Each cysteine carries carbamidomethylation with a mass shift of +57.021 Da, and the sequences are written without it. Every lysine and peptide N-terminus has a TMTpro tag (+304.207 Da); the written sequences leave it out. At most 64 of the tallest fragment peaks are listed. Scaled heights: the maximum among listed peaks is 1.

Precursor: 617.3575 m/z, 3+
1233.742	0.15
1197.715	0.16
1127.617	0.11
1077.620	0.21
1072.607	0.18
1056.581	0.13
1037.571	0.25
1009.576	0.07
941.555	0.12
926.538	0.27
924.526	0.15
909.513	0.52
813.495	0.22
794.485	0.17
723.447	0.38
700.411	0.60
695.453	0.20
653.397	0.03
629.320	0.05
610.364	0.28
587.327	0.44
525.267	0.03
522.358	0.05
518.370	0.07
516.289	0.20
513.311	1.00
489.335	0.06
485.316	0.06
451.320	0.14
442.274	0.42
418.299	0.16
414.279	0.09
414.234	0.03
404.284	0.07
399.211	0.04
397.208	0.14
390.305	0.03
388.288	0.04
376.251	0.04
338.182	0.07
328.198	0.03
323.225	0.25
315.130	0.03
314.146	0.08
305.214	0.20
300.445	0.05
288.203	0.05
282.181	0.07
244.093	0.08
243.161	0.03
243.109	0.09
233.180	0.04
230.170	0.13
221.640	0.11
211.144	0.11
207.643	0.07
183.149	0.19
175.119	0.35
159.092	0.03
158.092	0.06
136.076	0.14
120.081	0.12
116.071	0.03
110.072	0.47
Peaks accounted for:
  175.119 y1 +R
  516.289 y5
  587.327 y6 +A
  700.411 y7 +L
  813.495 y8 +I
  941.555 y9 +Q
  1056.581 y10 +D
  1127.617 y11 +A
  442.274 b1 +H
  221.640 b1++
  513.311 b2 +A
  610.364 b3 +P
  723.447 b4 +L
  794.485 b5 +A
  909.513 b6 +D
  1037.571 b7 +Q
  158.092 y1-NH3
  328.198 y3-NH3
  924.526 y9-NH3
  414.279 a1
  485.316 a2
  695.453 a4
  1009.576 a7
  183.149 internal PL-CO
  211.144 internal PL
  243.109 internal AGN
  244.093 internal DQ
  282.181 internal APL
  314.146 internal AGNA
  315.130 internal ADQ
  397.208 internal PLAD
  525.267 internal PLADQ
  110.072 H immonium
  305.214 whole tag
Likeliest peptide: HAPLADQILAGNAVR (prob. 99%)
Modifications: only the fixed ones; Elemental formula: C75[13C]7H137N23[15N]2O23; Calculated mass: 1849.0495 Da; Share of listed intensity explained: 73%; Backbone bonds with an ion: 11 of 14; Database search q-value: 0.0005; Protein: Bystin (BYSL, Q13895); Taxon: Homo sapiens

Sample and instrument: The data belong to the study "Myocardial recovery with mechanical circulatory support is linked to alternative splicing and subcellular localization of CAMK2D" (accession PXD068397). The sample material stems from Homo sapiens. Proteins were digested with trypsin. For these measurements the instrument was Q Exactive HF-X. The peak lists were processed by MaxQuant, which moves fragments of known charge to their 1+ m/z.